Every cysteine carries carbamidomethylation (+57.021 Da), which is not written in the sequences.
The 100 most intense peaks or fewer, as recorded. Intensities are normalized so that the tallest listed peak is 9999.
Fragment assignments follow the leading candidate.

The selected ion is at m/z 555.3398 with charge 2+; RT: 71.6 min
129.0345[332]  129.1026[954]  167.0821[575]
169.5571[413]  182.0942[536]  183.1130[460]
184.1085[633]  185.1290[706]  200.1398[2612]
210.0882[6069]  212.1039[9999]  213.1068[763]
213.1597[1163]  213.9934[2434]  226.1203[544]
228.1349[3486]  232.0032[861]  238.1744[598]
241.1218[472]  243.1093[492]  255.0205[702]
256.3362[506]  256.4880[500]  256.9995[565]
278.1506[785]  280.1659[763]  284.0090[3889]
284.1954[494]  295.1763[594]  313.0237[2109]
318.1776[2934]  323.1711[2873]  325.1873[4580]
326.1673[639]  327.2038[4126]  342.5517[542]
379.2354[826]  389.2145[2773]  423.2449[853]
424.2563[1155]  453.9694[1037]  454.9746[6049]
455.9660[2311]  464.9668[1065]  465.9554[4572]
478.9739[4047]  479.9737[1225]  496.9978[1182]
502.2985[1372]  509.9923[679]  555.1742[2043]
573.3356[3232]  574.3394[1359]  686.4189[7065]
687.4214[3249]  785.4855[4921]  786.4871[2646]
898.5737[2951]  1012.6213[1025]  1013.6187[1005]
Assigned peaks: 129.1026 y1-H2O, 184.1085 a2, 212.1039 b2, 213.1068 b2 13C, 243.1093 internal-AGN, 284.1954 internal-VIA, 318.1776 y3, 325.1873 b3, 327.2038 internal-NIV, 389.2145 y4, 424.2563 b4, 502.2985 y5, 573.3356 y6, 574.3394 y6 13C, 686.4189 y7, 687.4214 y7 13C, 785.4855 y8, 786.4871 y8 13C, 898.5737 y9, 1012.6213 y10, 1013.6187 y10 13C
Sequence: PNIVIALAGNK
Reliability: 0.99
Modifications: none | Molecular formula: C50H88N14O14 | Mass error: +4.1 ppm | Backbone bonds with an ion: 8 of 10 | From protein: Ras-related protein Rab-5C (RAB5C, P51148) | Neutral mass: 1108.665 Da | Residues whose order the peaks leave open: G9-K11

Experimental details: organism=Homo sapiens. Fragmentation = HCD.